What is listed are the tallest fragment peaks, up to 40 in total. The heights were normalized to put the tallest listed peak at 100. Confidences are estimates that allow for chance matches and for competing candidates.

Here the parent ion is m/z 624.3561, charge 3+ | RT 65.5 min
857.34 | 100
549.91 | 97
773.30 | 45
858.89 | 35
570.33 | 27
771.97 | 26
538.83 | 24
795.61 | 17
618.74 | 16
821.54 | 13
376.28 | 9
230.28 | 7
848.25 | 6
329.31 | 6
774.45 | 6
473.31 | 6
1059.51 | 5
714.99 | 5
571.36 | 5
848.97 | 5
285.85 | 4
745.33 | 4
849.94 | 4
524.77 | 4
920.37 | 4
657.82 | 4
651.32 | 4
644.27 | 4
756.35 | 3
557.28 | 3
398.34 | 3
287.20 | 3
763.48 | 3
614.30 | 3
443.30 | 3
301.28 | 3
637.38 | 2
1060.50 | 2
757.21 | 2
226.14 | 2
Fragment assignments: 376.28 (y1 +K(tmt)) | 473.31 (y2 +P) | 570.33 (y3 +P) | 285.85 (y3++) | 795.61 (y5 +PQ) | 398.34 (y5++) | 549.91 (y7++ +FR) | 614.30 (y8++ +E) | 657.82 (y9++ +S) | 714.99 (y10++ +N) | 771.97 (y11++ +N) | 329.31 (b1 +(tmt)-V) | 443.30 (b2 +N) | 557.28 (b3 +N) | 644.27 (b4 +S) | 773.30 (b5 +E) | 920.37 (b6 +F) | 538.83 (b7++ +R) | 651.32 (b9++ +PQ) | 756.35 (b5-NH3) | 1059.51 (b7-NH3) | 301.28 (a1) | 618.74 (precursor-H2O+++) | 571.36 (y3 M+1) | 774.45 (b5 M+1) | 1060.50 (b7-NH3 M+1)
Putative IDs:
- (tmt)-VNNSEFRPQPPK(tmt), 99%
Theoretical neutral mass: 1870.0467 Da
Share of listed intensity explained: 64%
Bonds covered: 10 of 11
Species: Paratrimastix pyriformis
Residues the ladder does not order: P8-Q9

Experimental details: Organism of origin: Paratrimastix pyriformis. Recorded for this sample: material: cells; tmt channels: differential centrifugation subcellular fractions (LOPIT). The enzyme used for digestion was trypsin. Fragmentation by CID; spectra measured on Orbitrap Fusion. Fragments were measured at unit resolution, so match them within 0.5 m/z.